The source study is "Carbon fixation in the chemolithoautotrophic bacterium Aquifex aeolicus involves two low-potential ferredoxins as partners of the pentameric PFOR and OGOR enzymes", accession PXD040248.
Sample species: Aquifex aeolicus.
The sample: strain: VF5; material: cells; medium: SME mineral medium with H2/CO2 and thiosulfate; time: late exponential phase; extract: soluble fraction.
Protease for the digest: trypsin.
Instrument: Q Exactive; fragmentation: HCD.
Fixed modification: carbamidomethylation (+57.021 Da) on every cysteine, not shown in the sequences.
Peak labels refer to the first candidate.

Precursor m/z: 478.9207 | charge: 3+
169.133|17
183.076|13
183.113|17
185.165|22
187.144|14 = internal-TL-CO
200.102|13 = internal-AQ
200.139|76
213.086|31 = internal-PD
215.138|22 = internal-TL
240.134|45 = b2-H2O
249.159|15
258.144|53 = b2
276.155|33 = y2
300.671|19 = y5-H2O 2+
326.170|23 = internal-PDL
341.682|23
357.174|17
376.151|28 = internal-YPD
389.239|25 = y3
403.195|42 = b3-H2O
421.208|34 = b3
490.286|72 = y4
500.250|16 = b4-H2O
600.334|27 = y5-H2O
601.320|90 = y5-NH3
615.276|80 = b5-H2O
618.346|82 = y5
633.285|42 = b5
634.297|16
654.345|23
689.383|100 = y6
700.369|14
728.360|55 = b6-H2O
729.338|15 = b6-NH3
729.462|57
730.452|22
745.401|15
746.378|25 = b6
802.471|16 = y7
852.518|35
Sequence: EKYPDLAQTLEK, probability 99%
PTMs: none
Precursor error: +0.0 ppm
Share of listed intensity explained: 72%
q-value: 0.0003
Species: Aquifex aeolicus
Stretches of unproven order: E1-K2, P4-D5, E11-K12